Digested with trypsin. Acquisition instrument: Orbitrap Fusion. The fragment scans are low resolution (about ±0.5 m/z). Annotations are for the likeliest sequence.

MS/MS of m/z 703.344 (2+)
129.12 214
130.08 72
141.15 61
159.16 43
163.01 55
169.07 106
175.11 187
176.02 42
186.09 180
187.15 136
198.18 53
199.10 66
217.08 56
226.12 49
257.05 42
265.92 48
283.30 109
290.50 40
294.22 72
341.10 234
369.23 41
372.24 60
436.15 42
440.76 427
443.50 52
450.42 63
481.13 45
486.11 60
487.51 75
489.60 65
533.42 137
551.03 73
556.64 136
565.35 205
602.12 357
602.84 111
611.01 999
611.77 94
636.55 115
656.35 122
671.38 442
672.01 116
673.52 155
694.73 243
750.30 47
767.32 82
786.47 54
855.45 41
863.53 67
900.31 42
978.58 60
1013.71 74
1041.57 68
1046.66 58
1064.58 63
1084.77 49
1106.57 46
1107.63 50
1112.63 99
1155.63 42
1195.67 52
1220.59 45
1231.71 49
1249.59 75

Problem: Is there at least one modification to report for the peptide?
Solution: No, there is none to report.

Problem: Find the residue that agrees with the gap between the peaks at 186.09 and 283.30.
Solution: The step is 97.21; proline (P) has residue mass 97.05 and matches it.

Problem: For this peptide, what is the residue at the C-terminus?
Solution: Residue: arginine (R).

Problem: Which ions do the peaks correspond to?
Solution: b2-NH3 at 169.07 | y1 at 175.11 | b2 at 186.09 | b3 at 283.30 | y7++ at 440.76 | y4 at 565.35 | y11-H2O++ at 602.12 | y11++ at 611.01 | y6-NH3 at 750.30 | y6 at 767.32 | y7-NH3 at 863.53 | y10-NH3 at 1106.57 | y11 at 1220.59 | b12 at 1231.71

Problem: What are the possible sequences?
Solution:
1) ANPGADISDAYRR (confidence 0.99)

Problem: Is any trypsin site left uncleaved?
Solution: 1 found, after R12.

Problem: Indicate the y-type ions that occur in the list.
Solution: y1, y4, y6, y7 and y11.

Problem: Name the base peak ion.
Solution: That peak, m/z 611.01, is y11++: the last 11 residues (PGADISDAYRR), charge 2+.

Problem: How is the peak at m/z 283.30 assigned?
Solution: m/z 283.30, ion b3, the first 3 residues (ANP), charge 1+.